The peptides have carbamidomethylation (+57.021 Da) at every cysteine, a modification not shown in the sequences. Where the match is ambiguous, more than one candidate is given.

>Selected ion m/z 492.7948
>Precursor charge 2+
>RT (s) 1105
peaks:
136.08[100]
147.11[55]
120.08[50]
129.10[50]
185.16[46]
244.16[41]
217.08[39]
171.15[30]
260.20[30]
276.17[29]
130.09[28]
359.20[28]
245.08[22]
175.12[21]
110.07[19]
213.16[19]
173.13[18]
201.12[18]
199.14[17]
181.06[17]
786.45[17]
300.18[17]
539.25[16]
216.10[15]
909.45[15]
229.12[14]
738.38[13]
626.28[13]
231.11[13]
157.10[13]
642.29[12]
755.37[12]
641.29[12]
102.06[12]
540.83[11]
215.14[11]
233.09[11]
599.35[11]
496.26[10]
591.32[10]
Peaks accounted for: 129.10: y1-H2O, 130.09: y1-NH3, 147.11: y1, 171.15: a2, 199.14: b2, 786.45: y9
Possible identities: {"VVALGNVGAGK": 0.25, "ISLTYFLK": 0.05}
Measured neutral mass: 983.575 Da

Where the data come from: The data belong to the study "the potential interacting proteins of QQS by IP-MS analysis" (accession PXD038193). The sample analysed here came from Arabidopsis thaliana. Sample details: material: anthers; time: flower stage 12-15; genotype: wild type; extract: anti-FLAG immunoprecipitation. Digestion: trypsin. MS2 spectra: HCD, acquired on LTQ.